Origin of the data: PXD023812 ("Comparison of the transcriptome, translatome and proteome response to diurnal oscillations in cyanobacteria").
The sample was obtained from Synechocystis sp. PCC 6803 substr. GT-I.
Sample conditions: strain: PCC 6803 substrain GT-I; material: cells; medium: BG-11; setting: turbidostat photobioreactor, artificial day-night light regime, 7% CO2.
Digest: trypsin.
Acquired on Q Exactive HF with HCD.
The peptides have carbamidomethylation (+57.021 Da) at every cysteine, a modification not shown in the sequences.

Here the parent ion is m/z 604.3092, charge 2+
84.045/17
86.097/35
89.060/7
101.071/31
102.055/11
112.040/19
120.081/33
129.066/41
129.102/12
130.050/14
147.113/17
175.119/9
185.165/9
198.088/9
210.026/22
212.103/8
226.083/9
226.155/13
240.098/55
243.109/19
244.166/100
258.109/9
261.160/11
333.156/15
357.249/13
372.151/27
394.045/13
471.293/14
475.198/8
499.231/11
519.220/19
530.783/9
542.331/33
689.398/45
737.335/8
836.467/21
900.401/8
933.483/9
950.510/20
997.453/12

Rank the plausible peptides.
1. [Acetyl]-SQNFFANLPK (0.99)

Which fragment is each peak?
84.05 → imm Q-NH3
86.10 → imm L/I
101.07 → imm Q
102.06 → a1
120.08 → imm F
129.10 → y1-H2O
130.05 → b1
147.11 → y1
226.16 → y2-H2O
240.10 → b2-H2O
243.11 → int. QN
244.17 → y2
258.11 → b2
333.16 → int. FAN
357.25 → y3
372.15 → b3
471.29 → y4
519.22 → b4
542.33 → y5
689.40 → y6
836.47 → y7
933.48 → y8-NH3
950.51 → y8

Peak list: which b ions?
b1, b2, b3 and b4.

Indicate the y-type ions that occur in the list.
y1, y2, y3, y4, y5, y6, y7 and y8.

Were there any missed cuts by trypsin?
No.